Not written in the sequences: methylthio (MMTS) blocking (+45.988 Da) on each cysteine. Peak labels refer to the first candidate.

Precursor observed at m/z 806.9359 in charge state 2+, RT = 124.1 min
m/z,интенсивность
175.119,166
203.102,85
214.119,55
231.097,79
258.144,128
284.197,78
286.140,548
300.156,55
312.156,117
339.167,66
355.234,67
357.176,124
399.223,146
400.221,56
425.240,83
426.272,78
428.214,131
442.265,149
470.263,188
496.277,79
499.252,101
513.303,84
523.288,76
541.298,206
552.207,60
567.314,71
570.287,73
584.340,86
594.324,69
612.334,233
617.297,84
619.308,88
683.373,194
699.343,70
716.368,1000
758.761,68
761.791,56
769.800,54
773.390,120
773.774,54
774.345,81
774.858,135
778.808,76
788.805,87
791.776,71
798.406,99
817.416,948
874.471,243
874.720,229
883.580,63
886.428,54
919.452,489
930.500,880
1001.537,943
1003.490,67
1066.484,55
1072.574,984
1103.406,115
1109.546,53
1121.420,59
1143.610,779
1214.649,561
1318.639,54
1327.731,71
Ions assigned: 175.119 = y(1) +R, 716.368 = y(7), 817.416 = y(8) +T, 930.500 = y(9) +L, 1001.537 = y(10) +A, 1072.574 = y(11) +A, 1143.610 = y(12) +A, 1214.649 = y(13) +A, 1327.731 = y(14) +L, 286.140 = b(3) +DGL, 399.223 = b(4) +L, 470.263 = b(5) +A, 541.298 = b(6) +A, 612.334 = b(7) +A, 683.373 = b(8) +A, 699.343 = y(7)-NH3, 523.288 = b(6)-H2O, 594.324 = b(7)-H2O, 258.144 = a(3), 442.265 = a(5), 513.303 = a(6), 584.340 = a(7), 214.119 = AAA internal, 284.197 = GLL internal, 355.234 = GLLA internal, 357.176 = TPSA internal
Call: DGLLAAAALTPSAQGTR (confidence 99%)
Mods: none | Formula: C68H117N21O24 | Precursor mass error: -0.5 ppm | Bonds covered: 9 of 16 | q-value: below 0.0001 | Source protein: Protein ELYS (Ahctf1, Q8CJF7) | Residues: 2058-2074 | Residues the ladder does not order: D1-L3, P11-T16

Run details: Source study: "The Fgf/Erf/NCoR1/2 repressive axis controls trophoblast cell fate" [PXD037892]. The analysed material came from Mus musculus. The sample: strain: TSGFP trophoblast stem cell line; material: trophoblast stem cells; genotype: Tbl1x-3xFlag overexpression; treatment: PD0325901; dose: 3 µM; extract: anti-FLAG co-immunoprecipitation of nuclear extract, on-bead digest; method: Orbitrap Fusion Lumos. The digestion used trypsin. Tandem mass spectra were obtained by HCD.